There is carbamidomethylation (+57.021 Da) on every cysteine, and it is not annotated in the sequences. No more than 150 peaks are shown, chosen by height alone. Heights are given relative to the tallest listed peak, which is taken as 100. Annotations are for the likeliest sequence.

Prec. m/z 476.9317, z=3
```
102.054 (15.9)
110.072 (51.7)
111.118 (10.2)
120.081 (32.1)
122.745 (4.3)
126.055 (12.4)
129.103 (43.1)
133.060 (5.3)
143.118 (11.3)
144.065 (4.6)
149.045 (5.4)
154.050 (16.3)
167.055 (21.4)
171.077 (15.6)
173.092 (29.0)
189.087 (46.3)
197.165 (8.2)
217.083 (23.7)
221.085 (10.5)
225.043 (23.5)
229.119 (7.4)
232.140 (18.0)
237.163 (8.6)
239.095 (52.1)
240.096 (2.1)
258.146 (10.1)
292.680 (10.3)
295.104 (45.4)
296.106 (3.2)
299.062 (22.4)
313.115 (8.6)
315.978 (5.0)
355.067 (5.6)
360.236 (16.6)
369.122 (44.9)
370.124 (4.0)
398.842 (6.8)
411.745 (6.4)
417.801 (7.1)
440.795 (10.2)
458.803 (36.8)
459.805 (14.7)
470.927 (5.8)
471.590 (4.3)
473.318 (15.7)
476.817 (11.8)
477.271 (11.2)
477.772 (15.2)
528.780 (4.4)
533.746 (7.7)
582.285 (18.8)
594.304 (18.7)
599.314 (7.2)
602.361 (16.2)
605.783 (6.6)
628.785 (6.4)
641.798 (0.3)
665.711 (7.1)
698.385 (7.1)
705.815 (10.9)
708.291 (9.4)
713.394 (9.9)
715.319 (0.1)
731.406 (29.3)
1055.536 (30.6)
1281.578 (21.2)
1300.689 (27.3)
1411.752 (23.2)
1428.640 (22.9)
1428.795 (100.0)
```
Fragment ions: 102.054 = immonium E; 232.140 = y2; 237.163 = y4++; 292.680 = y5-H2O++; 360.236 = y3; 470.927 = p-H2O+++; 473.318 = y4; 582.285 = b5-NH3; 594.304 = y10++; 599.314 = b5; 602.361 = y5; 698.385 = b6; 713.394 = y6-H2O; 731.406 = y6; 1300.689 = y11
Top candidate: KIDQNVEELKGR (0.99)
Theoretical neutral mass: 1427.7732 Da
Matched intensity: 19%
From protein: Apolipoprotein A-IV (APOA4, P06727)
Species: Homo sapiens
Measured neutral mass: 1427.773 Da
Order taken from the database: D3-N5, G11-R12

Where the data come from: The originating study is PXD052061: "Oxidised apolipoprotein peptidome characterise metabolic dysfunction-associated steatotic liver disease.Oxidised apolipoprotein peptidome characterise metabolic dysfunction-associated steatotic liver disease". The sample is from Homo sapiens. Enzyme: none (no digestion step). Instrument: Q Exactive.